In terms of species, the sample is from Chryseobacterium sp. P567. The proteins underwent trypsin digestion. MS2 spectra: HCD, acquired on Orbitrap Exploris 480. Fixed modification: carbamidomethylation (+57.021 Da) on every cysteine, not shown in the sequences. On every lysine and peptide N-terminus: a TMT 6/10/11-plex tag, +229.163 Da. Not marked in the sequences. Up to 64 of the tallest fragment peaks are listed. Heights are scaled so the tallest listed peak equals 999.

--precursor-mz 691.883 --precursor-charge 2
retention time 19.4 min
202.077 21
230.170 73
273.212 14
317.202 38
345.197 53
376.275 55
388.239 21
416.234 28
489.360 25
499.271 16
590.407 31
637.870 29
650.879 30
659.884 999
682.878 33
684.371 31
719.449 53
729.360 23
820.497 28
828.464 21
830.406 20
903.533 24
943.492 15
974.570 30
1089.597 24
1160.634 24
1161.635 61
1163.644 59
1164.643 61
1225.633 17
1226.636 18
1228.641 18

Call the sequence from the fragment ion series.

Precursor at m/z 691.883 and 2+, hence neutral mass 1381.751 Da.

From the C-terminus, the y series, with water plus one proton (19.018) as its origin:
y1 376.275: +357.257 = K(+229.16)
y2 489.360: +113.085 = L/I
y3 590.407: +101.047 = T
y4 719.449: +129.042 = E
y5 820.497: +101.048 = T
From the final y ion to the full peptide (MH+): 562.26 = maybe M(+15.99) + W, after taking off the terminal +229.16; order not shown

b fragments, read from the N-terminus, starting with one proton (1.007):
b1 345.197: +344.190 = D with the terminal +229.16
b2 416.234: +71.037 = A

Given the precursor mass, the b ion at 416.234 and the y ion at 820.497 break bonds that are 147.04 apart: M(+15.99)

The matched peptide is DAM[Oxidation]TETLK, calculated mass 1381.753 Da. The masses do not tell L from I, so that choice is not read from the ladders.

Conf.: high, 99%
Peak assignments:
ion	m/z
tag ion	230.170
a(1)	317.202
b(1)	345.197
y(1)	376.275
a(2)	388.239
b(2)	416.234
y(2)	489.360
b(3)-CH4SO	499.271
y(3)	590.407
p-CH4SO^2+	659.884
p-H2O^2+	682.878
y(4)	719.449
b(5)-CH4SO	729.360
y(5)	820.497
b(6)-CH4SO	830.406
y(6)-CH4SO	903.533
b(7)-CH4SO	943.492
y(7)-CH4SO	974.570